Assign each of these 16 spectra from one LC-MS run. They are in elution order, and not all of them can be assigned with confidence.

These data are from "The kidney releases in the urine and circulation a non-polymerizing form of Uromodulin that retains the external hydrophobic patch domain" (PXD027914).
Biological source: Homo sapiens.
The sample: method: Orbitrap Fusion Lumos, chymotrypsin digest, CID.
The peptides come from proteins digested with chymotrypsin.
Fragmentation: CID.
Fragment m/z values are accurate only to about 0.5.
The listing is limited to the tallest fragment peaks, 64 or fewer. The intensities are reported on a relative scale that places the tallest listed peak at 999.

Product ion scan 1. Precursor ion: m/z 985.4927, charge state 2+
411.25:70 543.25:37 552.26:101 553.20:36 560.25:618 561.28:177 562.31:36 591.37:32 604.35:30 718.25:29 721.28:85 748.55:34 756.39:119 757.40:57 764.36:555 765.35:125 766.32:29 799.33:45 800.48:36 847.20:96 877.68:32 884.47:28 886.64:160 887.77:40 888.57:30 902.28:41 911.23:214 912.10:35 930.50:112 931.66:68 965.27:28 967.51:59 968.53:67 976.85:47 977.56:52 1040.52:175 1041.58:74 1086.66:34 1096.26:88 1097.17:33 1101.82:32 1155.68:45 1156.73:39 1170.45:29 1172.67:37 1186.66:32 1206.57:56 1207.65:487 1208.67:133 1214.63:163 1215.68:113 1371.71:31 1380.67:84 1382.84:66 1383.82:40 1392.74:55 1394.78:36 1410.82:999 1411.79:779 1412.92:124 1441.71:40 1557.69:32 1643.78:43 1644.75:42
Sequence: VVKSGQSEDRQPVPGQQM
P(correct): 99%
Alternatives: -
Modified residues: none
Mass error: +1.1 ppm
Share of listed intensity explained: 60%
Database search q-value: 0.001
Protein match: Complement C3 (C3, P01024)
Order taken from the database: S4-Q6, S7-E8, P12-V13, P14-Q16
Peak assignments: 1410.82 (b13), 1411.79 (b13 isotope), 560.25 (y5), 911.23 (b17(2+)), 561.28 (y5 isotope), 1040.52 (y9), 1214.63 (b11), 886.64 (y16(2+)), 756.39 (y7), 1215.68 (b11 isotope), 930.50 (b9), 847.20 (b16(2+)), 1041.58 (y9 isotope), 931.66 (b9 isotope), 1382.84 (a13), 757.40 (y7 isotope), 1392.74 (b13-H2O), 1155.68 (y10), 1643.78 (y15), 1644.75 (y15 isotope), 1156.73 (y10 isotope), 543.25 (y5-NH3), 1086.66 (b10), 1186.66 (a11), 1371.71 (y12), 884.47 (y8)

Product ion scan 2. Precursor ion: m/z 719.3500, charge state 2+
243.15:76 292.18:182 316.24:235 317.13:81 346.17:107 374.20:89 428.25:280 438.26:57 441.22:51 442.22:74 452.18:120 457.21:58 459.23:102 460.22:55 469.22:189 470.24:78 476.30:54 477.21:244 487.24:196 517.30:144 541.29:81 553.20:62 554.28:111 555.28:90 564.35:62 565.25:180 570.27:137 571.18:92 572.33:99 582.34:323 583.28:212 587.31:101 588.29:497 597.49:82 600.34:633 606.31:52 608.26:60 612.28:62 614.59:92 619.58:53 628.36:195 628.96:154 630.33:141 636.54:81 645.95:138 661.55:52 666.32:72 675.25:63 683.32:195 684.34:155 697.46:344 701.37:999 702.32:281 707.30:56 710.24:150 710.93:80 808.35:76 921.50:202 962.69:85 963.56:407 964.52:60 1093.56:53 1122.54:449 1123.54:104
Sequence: TSRGDLATC(cam)PRGF
P(correct): 99%
Alternatives: -
Modified residues: carbamidomethylation on C9
Mass error: +1.7 ppm
Share of listed intensity explained: 26%
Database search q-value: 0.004
Protein match: Resistin (RETN, Q9HD89)
Order taken from the database: T1-R3, G4-D5, P10-F13
Peak assignments: 701.37 (b7), 702.32 (b7 isotope), 921.50 (y8), 683.32 (b7-H2O), 710.24 (parent-H2O(2+)), 517.30 (b5), 630.33 (b6), 459.23 (y4-NH3), 374.20 (a4), 636.54 (y5), 808.35 (y7), 612.28 (b6-H2O), 476.30 (y4), 1093.56 (y10)

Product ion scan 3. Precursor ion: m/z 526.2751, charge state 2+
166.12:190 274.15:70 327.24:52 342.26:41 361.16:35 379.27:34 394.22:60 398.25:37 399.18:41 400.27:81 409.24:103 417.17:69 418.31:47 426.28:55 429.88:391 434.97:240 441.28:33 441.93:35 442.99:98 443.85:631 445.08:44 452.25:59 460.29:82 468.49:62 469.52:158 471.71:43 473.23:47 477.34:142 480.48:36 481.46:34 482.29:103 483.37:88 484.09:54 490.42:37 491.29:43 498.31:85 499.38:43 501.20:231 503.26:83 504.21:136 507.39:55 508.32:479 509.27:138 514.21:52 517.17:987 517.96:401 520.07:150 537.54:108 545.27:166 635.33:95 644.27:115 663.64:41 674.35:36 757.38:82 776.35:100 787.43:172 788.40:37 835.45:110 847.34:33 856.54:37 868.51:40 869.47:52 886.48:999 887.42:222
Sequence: TDTVQNKVF
P(correct): 98%
Alternatives: -
Modified residues: none
Mass error: +1.0 ppm
Share of listed intensity explained: 45%
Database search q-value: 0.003
Protein match: Low-density lipoprotein receptor-related protein 2 (LRP2, P98164)
Order taken from the database: T1-D2, T3-V4, N6-K7
Peak assignments: 886.48 (b8), 517.17 (parent-H2O(2+)), 443.85 (b8(2+)), 887.42 (b8 isotope), 166.12 (y1), 787.43 (b7), 545.27 (b5), 835.45 (y7), 635.33 (y5), 417.17 (b4), 507.39 (y4), 869.47 (b8-NH3), 399.18 (b4-H2O), 868.51 (b8-H2O), 788.40 (b7 isotope)

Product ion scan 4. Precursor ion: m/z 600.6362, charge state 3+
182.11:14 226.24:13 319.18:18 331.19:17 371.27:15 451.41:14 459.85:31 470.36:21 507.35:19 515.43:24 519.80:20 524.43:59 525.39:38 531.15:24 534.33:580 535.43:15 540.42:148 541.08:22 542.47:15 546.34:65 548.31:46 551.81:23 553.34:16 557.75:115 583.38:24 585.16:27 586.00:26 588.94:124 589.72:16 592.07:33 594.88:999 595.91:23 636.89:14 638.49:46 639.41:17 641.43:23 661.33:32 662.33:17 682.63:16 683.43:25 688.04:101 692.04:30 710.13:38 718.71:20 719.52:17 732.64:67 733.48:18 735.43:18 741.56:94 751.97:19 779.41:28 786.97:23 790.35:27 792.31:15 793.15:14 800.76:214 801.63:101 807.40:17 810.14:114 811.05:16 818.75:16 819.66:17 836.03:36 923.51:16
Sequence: EAPKVVEEQESRVHY
P(correct): 99%
Alternatives: -
Modified residues: none
Mass error: +1.0 ppm
Share of listed intensity explained: 71%
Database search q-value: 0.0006
Order taken from the database: P3-K4, S11-R12
Peak assignments: 594.88 (parent-H2O(3+)), 534.33 (y13(3+)), 800.76 (y13(2+) or b14-H2O(2+)), 540.42 (b14(3+)), 588.94 (y9(2+)), 557.75 (y14(3+)), 810.14 (b14(2+)), 688.04 (y11(2+)), 741.56 (b13(2+)), 524.43 (y8(2+)), 638.49 (y10(2+)), 836.03 (y14(2+)), 661.33 (y5), 459.85 (y7(2+)), 692.04 (b12(2+)), 790.35 (y6), 662.33 (y5 isotope)

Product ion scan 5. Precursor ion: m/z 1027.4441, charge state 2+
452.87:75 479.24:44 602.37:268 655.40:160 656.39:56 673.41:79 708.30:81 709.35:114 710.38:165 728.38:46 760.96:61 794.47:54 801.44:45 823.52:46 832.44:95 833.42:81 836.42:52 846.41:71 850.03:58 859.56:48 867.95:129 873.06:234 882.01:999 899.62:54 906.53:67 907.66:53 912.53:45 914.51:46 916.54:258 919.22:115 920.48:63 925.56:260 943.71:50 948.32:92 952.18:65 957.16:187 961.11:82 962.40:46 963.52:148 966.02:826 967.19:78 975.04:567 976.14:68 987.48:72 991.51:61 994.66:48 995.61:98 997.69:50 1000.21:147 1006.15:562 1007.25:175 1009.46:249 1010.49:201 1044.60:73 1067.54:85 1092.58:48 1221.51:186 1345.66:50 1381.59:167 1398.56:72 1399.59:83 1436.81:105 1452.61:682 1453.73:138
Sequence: LEGEESRM(ox)SGEC(cam)APNVSVS
P(correct): 99%
Alternatives: -
Modified residues: oxidation on M8 and carbamidomethylation on C12
Mass error: +0.4 ppm
Share of listed intensity explained: 50%
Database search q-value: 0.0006
Protein match: Keratin, type II cytoskeletal 1 (KRT1, P04264)
Order taken from the database: L1-E2, G3-R7, S9-G10, P14-N15
Peak assignments: 882.01 (b16(2+)), 966.02 (b18-H2O(2+)), 1452.61 (b13), 975.04 (b18(2+)), 602.37 (y6), 925.56 (b17(2+)), 1221.51 (b11), 1381.59 (b12), 655.40 (y7-H2O), 1453.73 (b13 isotope), 832.44 (b15(2+)), 948.32 (b8), 673.41 (y7), 906.53 (y17(2+)), 920.48 (a8), 1092.58 (b10), 962.40 (y9), 801.44 (b7)

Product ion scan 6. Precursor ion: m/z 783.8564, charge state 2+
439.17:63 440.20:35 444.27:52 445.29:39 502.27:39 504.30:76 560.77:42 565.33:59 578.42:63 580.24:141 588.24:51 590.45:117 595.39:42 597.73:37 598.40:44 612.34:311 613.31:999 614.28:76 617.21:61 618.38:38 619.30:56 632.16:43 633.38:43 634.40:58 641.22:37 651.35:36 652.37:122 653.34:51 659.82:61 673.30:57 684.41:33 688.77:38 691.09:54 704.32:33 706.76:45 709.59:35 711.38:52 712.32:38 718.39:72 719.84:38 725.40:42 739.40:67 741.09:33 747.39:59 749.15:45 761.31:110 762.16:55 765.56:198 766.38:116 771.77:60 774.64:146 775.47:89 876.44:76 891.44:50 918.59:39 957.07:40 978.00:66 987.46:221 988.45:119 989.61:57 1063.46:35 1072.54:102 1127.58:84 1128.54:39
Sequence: EYSDPVDGSISRNQ
P(correct): 90%
Alternatives: -
Modified residues: none
Mass error: +1.6 ppm
Share of listed intensity explained: 13%
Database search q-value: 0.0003
Protein match: Phosphoglucomutase-1 (PGM1, P36871)
Order taken from the database: E1-D4, P5-V6, S9-I10, S11-Q14
Peak assignments: 774.64 (parent-H2O(2+)), 761.31 (y7), 1072.54 (y10), 504.30 (y4), 876.44 (y8), 673.30 (b6-H2O), 762.16 (y7 isotope), 1063.46 (b10), 704.32 (y6)

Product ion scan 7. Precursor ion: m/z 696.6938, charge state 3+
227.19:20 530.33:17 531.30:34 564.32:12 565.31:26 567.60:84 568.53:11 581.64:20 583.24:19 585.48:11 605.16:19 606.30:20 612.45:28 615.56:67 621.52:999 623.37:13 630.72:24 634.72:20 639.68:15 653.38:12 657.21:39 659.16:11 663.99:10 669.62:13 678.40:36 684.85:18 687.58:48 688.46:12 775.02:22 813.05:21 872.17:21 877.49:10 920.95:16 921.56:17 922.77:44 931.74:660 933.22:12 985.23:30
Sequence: ILPSEGKMQQVENGLSEKT
P(correct): 90%
Alternatives: -
Modified residues: none
Mass error: +1.3 ppm
Share of listed intensity explained: 71%
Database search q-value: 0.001
Protein match: Plasma serine protease inhibitor (SERPINA5, P05154)
Order taken from the database: P3-E5, G6-L15, S16-K18
Peak assignments: 621.52 (y17(3+)), 931.74 (y17(2+)), 657.21 (b18(3+)), 985.23 (b18(2+)), 775.02 (y14(2+)), 813.05 (b15(2+))

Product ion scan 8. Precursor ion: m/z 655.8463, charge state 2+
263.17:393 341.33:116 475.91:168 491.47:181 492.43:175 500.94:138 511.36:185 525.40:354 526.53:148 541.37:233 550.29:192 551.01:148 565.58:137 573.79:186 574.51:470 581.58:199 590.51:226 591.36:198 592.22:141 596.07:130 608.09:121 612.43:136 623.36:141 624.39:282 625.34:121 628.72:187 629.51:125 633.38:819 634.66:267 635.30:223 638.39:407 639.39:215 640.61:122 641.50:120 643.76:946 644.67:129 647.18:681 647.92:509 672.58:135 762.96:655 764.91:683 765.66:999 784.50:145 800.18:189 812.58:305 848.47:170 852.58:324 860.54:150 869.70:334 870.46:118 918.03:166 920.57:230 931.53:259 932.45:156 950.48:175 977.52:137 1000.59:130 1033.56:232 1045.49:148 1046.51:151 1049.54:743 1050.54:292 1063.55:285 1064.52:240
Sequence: FSVESETGIIKT
P(correct): 75%
Alternatives: -
Peak assignments: 647.18 (parent-H2O(2+)), 1063.55 (b10), 1064.52 (b10 isotope), 550.29 (b5), 950.48 (b9), 848.47 (y8), 1045.49 (b10-H2O), 977.52 (y9)

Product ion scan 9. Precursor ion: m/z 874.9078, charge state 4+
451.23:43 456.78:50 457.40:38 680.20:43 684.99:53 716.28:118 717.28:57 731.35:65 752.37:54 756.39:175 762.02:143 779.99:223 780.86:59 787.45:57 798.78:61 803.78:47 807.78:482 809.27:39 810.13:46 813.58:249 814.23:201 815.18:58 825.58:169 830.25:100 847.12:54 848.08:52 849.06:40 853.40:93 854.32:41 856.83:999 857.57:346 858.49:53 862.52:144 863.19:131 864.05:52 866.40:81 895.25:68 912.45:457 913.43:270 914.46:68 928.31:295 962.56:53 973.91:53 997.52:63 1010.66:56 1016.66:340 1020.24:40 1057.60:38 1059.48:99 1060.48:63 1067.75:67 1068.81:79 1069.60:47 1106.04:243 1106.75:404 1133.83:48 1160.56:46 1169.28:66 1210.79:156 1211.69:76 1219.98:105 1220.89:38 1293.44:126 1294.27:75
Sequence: RREGDHEFLEVPEAQEDVEATFPVHQPGN(deam)Y
P(correct): 90%
Alternatives: -
Modified residues: deamidation on N29
Mass error: +1.5 ppm
Share of listed intensity explained: 33%
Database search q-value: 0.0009
Protein match: Alpha-1B-glycoprotein (A1BG, P04217)
Order taken from the database: R1-P12, E13-E19, P23-V24, H25-Q26, P27-Y30
Peak assignments: 912.45 (y8), 1016.66 (y18(2+)), 913.43 (y8 isotope), 813.58 (b21(3+)), 779.99 (b20(3+)), 756.39 (b19(3+)), 1210.79 (b21-H2O(2+)), 862.52 (b22(3+) or b7-H2O), 1293.44 (b22(2+)), 716.28 (y6), 1219.98 (b21(2+)), 1059.48 (y9), 1169.28 (b20(2+)), 1060.48 (y9 isotope), 717.28 (y6 isotope), 1160.56 (y10), 451.23 (y4)

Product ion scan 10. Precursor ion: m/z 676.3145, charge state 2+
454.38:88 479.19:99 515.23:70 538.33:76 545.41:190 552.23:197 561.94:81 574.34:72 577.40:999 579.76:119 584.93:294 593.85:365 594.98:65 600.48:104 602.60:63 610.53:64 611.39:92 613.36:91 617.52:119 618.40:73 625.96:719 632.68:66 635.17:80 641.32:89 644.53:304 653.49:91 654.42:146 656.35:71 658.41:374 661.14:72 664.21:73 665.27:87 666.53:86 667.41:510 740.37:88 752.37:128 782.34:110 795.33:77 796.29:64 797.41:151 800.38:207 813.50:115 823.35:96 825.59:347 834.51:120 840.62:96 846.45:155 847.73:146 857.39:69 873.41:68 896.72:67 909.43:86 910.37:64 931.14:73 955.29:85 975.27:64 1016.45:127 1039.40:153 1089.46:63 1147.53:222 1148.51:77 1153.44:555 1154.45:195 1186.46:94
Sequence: QIAEGTSISEMW
P(correct): 90%
Alternatives: -
Modified residues: none
Mass error: +1.4 ppm
Share of listed intensity explained: 18%
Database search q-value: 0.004
Protein match: Glutaminyl-peptide cyclotransferase (QPCT, Q16769)
Order taken from the database: Q1-A3, E4-T6, S9-E10
Peak assignments: 667.41 (parent-H2O(2+)), 1147.53 (b11), 800.38 (b8), 552.23 (y4), 1039.40 (y9), 752.37 (y6), 1016.45 (b10), 782.34 (b8-H2O), 665.27 (y5), 1148.51 (b11 isotope)

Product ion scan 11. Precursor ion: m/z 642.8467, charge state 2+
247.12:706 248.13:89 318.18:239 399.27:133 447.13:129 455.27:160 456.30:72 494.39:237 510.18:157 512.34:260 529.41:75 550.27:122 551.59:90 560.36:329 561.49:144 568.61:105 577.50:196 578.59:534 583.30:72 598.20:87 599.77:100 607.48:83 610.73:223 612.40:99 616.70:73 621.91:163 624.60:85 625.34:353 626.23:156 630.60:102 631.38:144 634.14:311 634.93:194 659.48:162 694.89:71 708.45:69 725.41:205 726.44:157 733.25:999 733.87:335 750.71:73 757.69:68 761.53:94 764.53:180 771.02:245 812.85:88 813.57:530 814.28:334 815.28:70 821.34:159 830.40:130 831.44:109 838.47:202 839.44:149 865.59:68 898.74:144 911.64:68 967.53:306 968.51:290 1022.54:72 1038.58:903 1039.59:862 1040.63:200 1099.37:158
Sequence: IVVGNEIIEAPM
P(correct): 90%
Alternatives: -
Modified residues: none
Mass error: -0.5 ppm
Share of listed intensity explained: 28%
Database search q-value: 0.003
Protein match: Glycine amidinotransferase, mitochondrial (GATM, P50440)
Order taken from the database: I1-E6, P11-M12
Peak assignments: 1038.58 (b10), 247.12 (y2), 560.36 (y5), 634.14 (parent-H2O(2+)), 967.53 (b9), 318.18 (y3), 725.41 (b7), 838.47 (b8), 455.27 (a5), 561.49 (y5 isotope), 447.13 (y4), 612.40 (b6), 708.45 (b7-NH3)

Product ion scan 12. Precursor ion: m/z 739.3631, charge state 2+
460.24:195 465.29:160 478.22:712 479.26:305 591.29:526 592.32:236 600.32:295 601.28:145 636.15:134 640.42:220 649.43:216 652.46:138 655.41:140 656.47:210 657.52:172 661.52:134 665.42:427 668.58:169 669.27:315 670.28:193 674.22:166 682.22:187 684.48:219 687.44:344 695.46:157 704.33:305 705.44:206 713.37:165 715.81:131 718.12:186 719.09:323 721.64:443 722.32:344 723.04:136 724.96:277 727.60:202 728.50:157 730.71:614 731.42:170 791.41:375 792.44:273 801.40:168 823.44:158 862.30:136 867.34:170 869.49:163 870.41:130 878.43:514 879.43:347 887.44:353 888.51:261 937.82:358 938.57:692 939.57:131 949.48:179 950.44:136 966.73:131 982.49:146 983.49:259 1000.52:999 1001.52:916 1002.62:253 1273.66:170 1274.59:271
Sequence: VN(deam)VTNASSLIGSEW
P(correct): 60%
Alternatives: VNVTN(deam)ASSLIGSEW (prob. 30%)
Protein match: Protocadherin-12 (PCDH12, Q9NPG4)
Peak assignments, assuming the first: 1000.52 (b10), 478.22 (y4), 730.71 (parent-H2O(2+)), 591.29 (y5), 878.43 (y8), 791.41 (y7), 887.44 (b9), 879.43 (y8 isotope), 687.44 (b7), 479.26 (y4 isotope), 704.33 (y6), 600.32 (b6), 983.49 (b10-NH3), 592.32 (y5 isotope), 460.24 (y4-H2O), 949.48 (y9), 1273.66 (b13), 869.49 (b9-H2O), 982.49 (b10-H2O), 601.28 (b6 isotope), 950.44 (y9 isotope)

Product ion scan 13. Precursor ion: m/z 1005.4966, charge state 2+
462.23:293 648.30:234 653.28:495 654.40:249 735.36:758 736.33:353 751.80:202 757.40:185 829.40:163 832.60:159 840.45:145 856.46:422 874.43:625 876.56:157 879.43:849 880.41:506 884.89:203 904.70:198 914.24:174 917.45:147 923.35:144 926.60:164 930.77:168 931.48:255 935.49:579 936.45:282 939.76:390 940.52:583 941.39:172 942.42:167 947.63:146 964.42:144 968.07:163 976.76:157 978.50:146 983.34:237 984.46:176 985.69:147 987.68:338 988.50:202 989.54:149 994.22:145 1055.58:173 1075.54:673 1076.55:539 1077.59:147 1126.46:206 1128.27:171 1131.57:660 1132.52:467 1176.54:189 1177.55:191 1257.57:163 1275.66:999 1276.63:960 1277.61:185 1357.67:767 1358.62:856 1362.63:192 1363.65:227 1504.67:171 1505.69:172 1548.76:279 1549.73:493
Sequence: VKDYFPEPVTVSWN(deam)SGAL
P(correct): 95%
Alternatives: -
Modified residues: deamidation on N14
Mass error: +0.2 ppm
Share of listed intensity explained: 54%
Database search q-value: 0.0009
Order taken from the database: V1-Y4, P6-E7, P8-V9, S15-L18
Peak assignments: 1275.66 (b11), 1276.63 (b11 isotope), 879.43 (b7), 1357.67 (y13), 735.36 (y7), 1075.54 (b9), 1131.57 (y11), 935.49 (y9), 1076.55 (b9 isotope), 880.41 (b7 isotope), 653.28 (b5), 1132.52 (y11 isotope), 736.33 (y7 isotope), 462.23 (y5), 936.45 (y9 isotope), 1548.76 (b13), 654.40 (b5 isotope), 648.30 (y6), 1362.63 (b12), 1176.54 (b10), 1505.69 (y14 isotope), 1504.67 (y14), 1257.57 (b11-H2O), 832.60 (b14(2+)), 917.45 (y9-H2O)

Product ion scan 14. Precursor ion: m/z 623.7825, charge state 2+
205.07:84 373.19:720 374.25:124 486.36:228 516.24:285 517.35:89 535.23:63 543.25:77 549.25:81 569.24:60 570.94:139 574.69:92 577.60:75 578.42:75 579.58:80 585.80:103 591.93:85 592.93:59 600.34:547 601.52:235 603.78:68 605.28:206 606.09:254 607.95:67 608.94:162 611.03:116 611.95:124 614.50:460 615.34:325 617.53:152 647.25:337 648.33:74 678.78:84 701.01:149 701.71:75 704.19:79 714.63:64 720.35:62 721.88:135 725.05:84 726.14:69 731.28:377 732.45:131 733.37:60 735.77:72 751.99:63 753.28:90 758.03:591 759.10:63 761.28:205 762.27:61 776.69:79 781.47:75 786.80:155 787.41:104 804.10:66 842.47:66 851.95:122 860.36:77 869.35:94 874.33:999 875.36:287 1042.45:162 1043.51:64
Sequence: AEWEMGGLPAW
P(correct): 99%
Alternatives: -
Modified residues: none
Mass error: +1.3 ppm
Share of listed intensity explained: 55%
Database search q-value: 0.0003
Protein match: Beta-galactosidase (GLB1, P16278)
Order taken from the database: A1-W3, P9-A10
Peak assignments: 874.33 (b8), 373.19 (y3), 600.34 (y6), 614.50 (parent-H2O(2+)), 731.28 (y7), 647.25 (b5), 875.36 (b8 isotope), 516.24 (b4), 601.52 (y6 isotope), 486.36 (y4), 761.28 (b7), 1042.45 (b10), 732.45 (y7 isotope), 374.25 (y3 isotope), 517.35 (b4 isotope), 205.07 (y1), 704.19 (b6), 543.25 (y5), 860.36 (y8), 648.33 (b5 isotope), 842.47 (y8-H2O), 1043.51 (b10 isotope), 762.27 (b7 isotope)

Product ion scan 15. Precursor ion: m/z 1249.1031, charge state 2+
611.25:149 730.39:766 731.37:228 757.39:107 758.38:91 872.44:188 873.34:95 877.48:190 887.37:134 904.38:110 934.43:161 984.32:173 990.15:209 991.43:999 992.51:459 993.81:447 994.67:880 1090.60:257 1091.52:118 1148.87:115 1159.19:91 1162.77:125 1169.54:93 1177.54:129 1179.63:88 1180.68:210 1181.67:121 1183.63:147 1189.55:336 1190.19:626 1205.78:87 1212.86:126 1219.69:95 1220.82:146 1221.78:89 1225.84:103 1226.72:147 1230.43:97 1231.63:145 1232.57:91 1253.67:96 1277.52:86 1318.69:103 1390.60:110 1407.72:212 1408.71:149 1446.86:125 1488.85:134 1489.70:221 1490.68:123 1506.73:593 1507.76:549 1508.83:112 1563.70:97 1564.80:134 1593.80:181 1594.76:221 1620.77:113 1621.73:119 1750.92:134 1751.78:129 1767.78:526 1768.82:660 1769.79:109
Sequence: GFNTNQEIFQEVVGGFPSQAQVT
P(correct): 90%
Alternatives: -
Modified residues: none
Mass error: -0.2 ppm
Share of listed intensity explained: 59%
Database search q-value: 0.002
Protein match: Cholesteryl ester transfer protein (CETP, P11597)
Order taken from the database: G1-I8, P17-T23
Peak assignments: 991.43 (y10), 730.39 (y7), 1768.82 (b16 isotope), 1506.73 (b13), 1507.76 (b13 isotope), 1767.78 (b16), 992.51 (y10 isotope), 1189.55 (y12), 1090.60 (y11), 731.37 (y7 isotope), 1489.70 (b13-NH3), 1594.76 (y15 isotope), 1407.72 (b12), 877.48 (y8), 1593.80 (y15), 934.43 (y9), 1408.71 (b12 isotope), 1750.92 (b16-NH3), 887.37 (b8-NH3), 1751.78 (b16-NH3 isotope), 1446.86 (y14), 1490.68 (b13-NH3 isotope), 1621.73 (b15 isotope), 1091.52 (y11 isotope), 1620.77 (b15), 1390.60 (b12-NH3), 904.38 (b8), 1318.69 (y13), 1563.70 (b14), 1179.63 (b10)

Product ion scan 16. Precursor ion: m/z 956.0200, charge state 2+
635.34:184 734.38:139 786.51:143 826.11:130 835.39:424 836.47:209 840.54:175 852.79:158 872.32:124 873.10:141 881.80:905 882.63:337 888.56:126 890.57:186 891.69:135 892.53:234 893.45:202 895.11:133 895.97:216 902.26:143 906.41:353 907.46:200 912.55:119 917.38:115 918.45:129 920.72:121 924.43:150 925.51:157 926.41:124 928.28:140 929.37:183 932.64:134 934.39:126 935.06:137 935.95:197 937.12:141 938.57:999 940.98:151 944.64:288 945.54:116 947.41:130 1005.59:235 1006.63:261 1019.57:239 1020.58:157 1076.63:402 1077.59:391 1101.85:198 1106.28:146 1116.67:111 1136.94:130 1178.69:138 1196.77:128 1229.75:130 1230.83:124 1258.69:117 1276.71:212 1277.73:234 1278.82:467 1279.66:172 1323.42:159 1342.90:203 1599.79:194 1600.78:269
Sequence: IVVGPTDPILATVGEN(deam)TTL
P(correct): 85%
Alternatives: -
Modified residues: deamidation on N16
Mass error: +0.3 ppm
Share of listed intensity explained: 26%
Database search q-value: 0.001
Protein match: Butyrophilin subfamily 2 member A1 (BTN2A1, Q7KYR7)
Order taken from the database: I1-V3, G4-D7, P8-I9, G14-L19
Peak assignments: 835.39 (y8), 1076.63 (b11), 906.41 (y9), 1019.57 (y10), 1005.59 (b10), 892.53 (b9), 1276.71 (b13), 836.47 (y8 isotope), 907.46 (y9 isotope), 1599.79 (y16), 635.34 (y6), 1020.58 (y10 isotope), 734.38 (y7), 1229.75 (y12), 1230.83 (y12 isotope), 1258.69 (b13-H2O)